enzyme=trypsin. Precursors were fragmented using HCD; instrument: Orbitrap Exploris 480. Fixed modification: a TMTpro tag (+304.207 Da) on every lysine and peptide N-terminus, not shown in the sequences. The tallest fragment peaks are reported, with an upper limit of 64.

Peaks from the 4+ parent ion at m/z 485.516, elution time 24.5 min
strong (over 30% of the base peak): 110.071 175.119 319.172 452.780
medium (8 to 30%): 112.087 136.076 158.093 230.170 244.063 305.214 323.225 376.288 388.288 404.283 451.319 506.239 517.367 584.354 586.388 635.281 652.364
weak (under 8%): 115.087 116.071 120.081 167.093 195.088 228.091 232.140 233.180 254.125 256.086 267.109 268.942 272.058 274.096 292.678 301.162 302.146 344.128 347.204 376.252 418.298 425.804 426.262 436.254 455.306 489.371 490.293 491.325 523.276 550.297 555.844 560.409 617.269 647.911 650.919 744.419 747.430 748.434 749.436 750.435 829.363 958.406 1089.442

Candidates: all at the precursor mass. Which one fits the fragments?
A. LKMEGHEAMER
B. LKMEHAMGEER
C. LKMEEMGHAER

A fits best. How many b and y ions match? 11 for A, 8 for B and 8 for C.

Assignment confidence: confident, 99%
Peaks accounted for:
110.071  immonium H
112.087  immonium R-NH3
158.093  y(1)-NH3
175.119  y(1)
305.214  whole tag
418.298  b(1)
425.804  b(2)(2+)
491.325  b(3)(2+)
506.239  y(4)
555.844  b(4)(2+)
584.354  b(5)(2+)
617.269  y(5)-H2O
635.281  y(5)
829.363  y(7)
958.406  y(8)
1089.442  y(9)